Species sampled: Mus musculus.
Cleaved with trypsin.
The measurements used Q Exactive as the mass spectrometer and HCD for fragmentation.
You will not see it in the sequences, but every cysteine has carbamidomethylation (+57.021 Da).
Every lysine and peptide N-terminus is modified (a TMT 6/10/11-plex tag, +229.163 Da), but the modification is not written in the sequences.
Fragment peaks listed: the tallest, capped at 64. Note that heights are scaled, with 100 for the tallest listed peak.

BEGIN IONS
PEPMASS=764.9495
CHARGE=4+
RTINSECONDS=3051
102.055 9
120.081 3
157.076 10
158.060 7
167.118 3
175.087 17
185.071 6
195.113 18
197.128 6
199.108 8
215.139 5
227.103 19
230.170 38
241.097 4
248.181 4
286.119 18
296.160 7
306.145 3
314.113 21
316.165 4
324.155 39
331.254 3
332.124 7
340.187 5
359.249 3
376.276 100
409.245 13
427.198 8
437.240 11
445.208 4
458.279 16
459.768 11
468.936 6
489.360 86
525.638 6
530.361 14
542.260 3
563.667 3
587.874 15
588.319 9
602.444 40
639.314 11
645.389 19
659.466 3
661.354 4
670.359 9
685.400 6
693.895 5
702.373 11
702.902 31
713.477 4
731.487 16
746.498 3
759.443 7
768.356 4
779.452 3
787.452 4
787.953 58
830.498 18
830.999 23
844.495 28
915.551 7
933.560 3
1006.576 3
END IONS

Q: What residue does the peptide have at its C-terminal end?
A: Lysine, written K.

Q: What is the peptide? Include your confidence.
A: KKDDDDLGIPPEIW(+15.99)ELLK (high)

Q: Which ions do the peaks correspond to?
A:
m/z 376.276: y1
m/z 489.360: y2
m/z 787.953: b8²⁺
m/z 602.444: y3
m/z 324.155: PPE internal
m/z 230.170: intact tag
m/z 702.902: b6²⁺
m/z 844.495: b9²⁺
m/z 314.113: W(+15.99)E-H2O internal
m/z 227.103: PE internal
m/z 645.389: b5²⁺
m/z 195.113: PP internal
m/z 458.279: y5-H2O²⁺
m/z 731.487: y4
m/z 587.874: b4²⁺
m/z 530.361: b3²⁺
m/z 437.240: IPPE internal
m/z 639.314: PPEIW(+15.99) internal
m/z 102.055: E immonium
m/z 588.319: KDD internal
m/z 199.108: PE-CO internal
m/z 427.198: EIW(+15.99)-H2O internal
m/z 915.551: y5-H2O
m/z 759.443: b7²⁺
m/z 332.124: W(+15.99)E internal
m/z 525.638: b8³⁺
m/z 685.400: y9²⁺
m/z 468.936: b6³⁺
m/z 693.895: b6-H2O²⁺
m/z 340.187: PEI internal
m/z 713.477: y4-H2O
m/z 445.208: EIW(+15.99) internal
m/z 316.165: IW(+15.99) internal
m/z 768.356: PPEIW(+15.99)E internal
m/z 542.260: PEIW(+15.99) internal
m/z 167.118: PP-CO internal
m/z 306.145: PPE-H2O internal
m/z 933.560: y5
m/z 359.249: y1-NH3

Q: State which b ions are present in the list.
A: b3, b4, b5, b6, b7, b8 and b9.

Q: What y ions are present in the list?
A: y1, y2, y3, y4, y5 and y9.

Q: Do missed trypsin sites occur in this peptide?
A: 2, namely after K1 and K2.

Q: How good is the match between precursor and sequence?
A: Error in ppm: +2.4 (calculated m/z 764.9477).